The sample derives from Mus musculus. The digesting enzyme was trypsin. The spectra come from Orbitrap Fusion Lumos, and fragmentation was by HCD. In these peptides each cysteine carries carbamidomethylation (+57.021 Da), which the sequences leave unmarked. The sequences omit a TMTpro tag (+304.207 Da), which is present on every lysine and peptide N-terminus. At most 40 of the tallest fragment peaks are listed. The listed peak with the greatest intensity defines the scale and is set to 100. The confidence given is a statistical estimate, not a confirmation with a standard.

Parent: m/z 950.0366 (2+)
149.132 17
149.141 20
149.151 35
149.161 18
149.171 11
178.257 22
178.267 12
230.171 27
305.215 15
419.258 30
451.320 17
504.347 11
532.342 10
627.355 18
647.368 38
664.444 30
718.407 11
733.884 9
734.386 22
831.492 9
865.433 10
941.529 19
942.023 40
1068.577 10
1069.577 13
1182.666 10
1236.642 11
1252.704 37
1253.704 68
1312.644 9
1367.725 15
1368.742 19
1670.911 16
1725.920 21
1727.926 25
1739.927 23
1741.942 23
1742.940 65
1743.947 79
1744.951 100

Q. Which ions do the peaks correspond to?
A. 942.023: precursor-NH3 2+ isotope, 647.368: b3, 1252.704: y9, 664.444: y3, 419.258: b1, 941.529: precursor-NH3 2+, 451.320: y1, 305.215: cleaved tag, 1367.725: y10, 504.347: a2, 718.407: b4, 532.342: b2, 1068.577: y7, 831.492: b5

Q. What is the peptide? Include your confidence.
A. NIDALSGMEGRK (firm)